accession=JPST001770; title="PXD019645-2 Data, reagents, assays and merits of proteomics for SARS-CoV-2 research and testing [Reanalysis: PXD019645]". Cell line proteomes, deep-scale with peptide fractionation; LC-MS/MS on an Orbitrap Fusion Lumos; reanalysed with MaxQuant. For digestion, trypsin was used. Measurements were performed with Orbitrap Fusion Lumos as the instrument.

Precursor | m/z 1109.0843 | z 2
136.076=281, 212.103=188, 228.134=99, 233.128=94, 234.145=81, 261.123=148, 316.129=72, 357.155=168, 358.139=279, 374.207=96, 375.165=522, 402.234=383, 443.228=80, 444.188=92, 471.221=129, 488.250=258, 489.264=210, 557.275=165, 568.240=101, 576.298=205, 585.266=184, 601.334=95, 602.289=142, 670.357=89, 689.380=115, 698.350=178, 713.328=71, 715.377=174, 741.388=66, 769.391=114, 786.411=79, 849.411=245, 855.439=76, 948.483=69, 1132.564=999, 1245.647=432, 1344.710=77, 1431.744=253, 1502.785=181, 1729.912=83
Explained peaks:
- y2 +SK, 234.15
- y4 +PA, 402.23
- y5 +S, 489.26
- y6 +S, 576.30
- y7 +L, 689.38
- y8 +C(cam), 849.41
- y9 +V, 948.48
- y11 +PS, 1132.56
- y12 +L, 1245.65
- y13 +V, 1344.71
- y14 +S, 1431.74
- y15 +A, 1502.79
- y17 +NL, 1729.91
- b2 +NP, 212.10
- b3 +Y, 375.17
- b4 +L, 488.25
- b5 +N, 602.29
- b6 +L, 715.38
- b7 +A, 786.41
- b3-H2O, 357.16
- b3-NH3, 358.14
- b4-NH3, 471.22
- b5-NH3, 585.27
- b6-NH3, 698.35
- b7-NH3, 769.39
- b8-H2O, 855.44
- internal LN, 228.13
- internal PY-CO, 233.13
- internal PY, 261.12
- internal PYL, 374.21
- internal PSVC(cam), 444.19
- internal PSVC(cam)L, 557.28
- internal PYLNL, 601.33
- immonium Y, 136.08
Hits:
- NPYLNLASVLPSVC(cam)LSSPASK - confident, 99%
Modified residues: carbamidomethylation on C14; Molecular formula: C98H161N25O31S; Mass error: +1.3 ppm; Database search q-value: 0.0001